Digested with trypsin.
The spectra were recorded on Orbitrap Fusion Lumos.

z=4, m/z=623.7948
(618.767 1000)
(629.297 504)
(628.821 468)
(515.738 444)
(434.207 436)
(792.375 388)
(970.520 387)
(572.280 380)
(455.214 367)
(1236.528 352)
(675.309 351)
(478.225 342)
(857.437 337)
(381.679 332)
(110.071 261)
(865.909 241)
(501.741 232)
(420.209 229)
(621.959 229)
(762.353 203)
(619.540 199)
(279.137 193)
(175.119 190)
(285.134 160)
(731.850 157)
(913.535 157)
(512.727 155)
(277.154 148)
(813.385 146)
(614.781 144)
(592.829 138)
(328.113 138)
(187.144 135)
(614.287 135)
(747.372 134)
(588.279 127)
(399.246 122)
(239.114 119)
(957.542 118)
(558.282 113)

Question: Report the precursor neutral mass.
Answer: Result 2491.150 Da; calc: (m/z − 1.00728) × 4.

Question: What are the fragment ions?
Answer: 618.767 y10²⁺; 629.297 b5; 628.821 b10²⁺; 515.738 b8²⁺; 434.207 b7²⁺; 792.375 b13²⁺; 572.280 b9²⁺; 455.214 y7²⁺; 1236.528 y10; 675.309 y11²⁺; 478.225 y4; 381.679 y6²⁺; 110.071 imm. H; 865.909 b14²⁺; 621.959 y15³⁺; 762.353 y6; 619.540 prec-NH3⁴⁺; 175.119 y1; 285.134 FH internal; 731.850 y12²⁺; 512.727 y8²⁺; 277.154 YL internal; 813.385 y13²⁺; 328.113 PDD internal; 588.279 y14³⁺; 399.246 b3; 239.114 TH internal

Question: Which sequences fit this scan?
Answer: NRKN[Deamidated]DTHYLLPDDFHFSTDR (90%); alternatively N[Deamidated]RKNDTHYLLPDDFHFSTDR (5%)

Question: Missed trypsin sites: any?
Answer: Missed after R2 and K3; count 2.

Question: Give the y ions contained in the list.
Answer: y1, y4, y6, y7, y8, y10, y11, y12, y13, y14 and y15.

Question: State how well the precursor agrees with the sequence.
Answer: The expected m/z is 623.7952, making the error -0.6 ppm.